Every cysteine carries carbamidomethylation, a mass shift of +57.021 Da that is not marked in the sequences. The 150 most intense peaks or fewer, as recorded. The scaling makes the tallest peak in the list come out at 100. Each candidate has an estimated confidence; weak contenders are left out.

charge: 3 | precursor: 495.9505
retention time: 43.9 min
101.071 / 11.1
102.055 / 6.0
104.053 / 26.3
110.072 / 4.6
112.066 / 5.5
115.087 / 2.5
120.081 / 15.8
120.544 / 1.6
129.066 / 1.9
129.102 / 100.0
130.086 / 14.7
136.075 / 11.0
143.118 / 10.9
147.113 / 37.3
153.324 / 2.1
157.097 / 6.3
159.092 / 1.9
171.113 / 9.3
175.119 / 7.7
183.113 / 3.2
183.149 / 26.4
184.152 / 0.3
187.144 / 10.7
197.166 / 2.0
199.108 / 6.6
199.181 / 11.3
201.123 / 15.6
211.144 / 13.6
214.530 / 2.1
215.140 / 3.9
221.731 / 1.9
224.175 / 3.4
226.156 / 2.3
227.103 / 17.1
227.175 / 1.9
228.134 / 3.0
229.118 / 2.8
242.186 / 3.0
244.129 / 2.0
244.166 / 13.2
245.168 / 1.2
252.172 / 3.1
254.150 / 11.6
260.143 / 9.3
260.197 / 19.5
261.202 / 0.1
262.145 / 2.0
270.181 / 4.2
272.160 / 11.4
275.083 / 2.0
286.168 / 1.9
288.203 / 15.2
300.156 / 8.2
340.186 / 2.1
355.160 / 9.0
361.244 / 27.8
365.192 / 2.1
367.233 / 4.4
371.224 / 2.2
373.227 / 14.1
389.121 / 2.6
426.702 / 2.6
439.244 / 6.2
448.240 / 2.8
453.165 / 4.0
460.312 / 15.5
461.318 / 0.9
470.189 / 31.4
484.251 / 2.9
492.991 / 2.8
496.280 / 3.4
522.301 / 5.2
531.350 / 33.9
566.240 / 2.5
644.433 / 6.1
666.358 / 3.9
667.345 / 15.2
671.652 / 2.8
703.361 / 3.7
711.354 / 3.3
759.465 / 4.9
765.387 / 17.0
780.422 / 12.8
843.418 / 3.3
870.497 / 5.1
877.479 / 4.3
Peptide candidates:
#1 MKLPEQDIAVTLK [99%]
PTMs: none; Formula: C66H116N16O20S; Error: +1.6 ppm; Explained intensity: 53%; Cleavages seen: 9 of 12; From protein: Lipoprotein (TPE_0350, S6A2P1); Location: 75-87; Order not shown by the fragments: M1-K2, P4-Q6
Peaks accounted for:
101.071,imm. Q
102.055,imm. E
104.053,imm. M
129.102,y1-18
130.086,y1-17
147.113,y1
242.186,y2-18
254.150,internal-AVT-18
260.143,b2
260.197,y2
261.202,y2+i
272.160,internal-AVT
300.156,internal-DIA
340.186,internal-LPE
355.160,internal-PEQ
361.244,y3
373.227,b3
460.312,y4
461.318,y4+i
470.189,internal-PEQD
531.350,y5
644.433,y6
759.465,y7
870.497,y8-17

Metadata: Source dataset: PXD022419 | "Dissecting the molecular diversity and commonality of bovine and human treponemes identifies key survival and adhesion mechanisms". The sample: organism: Treponema pedis; material: cell pellet. The proteins were cleaved with trypsin. Instrument used: Q Exactive.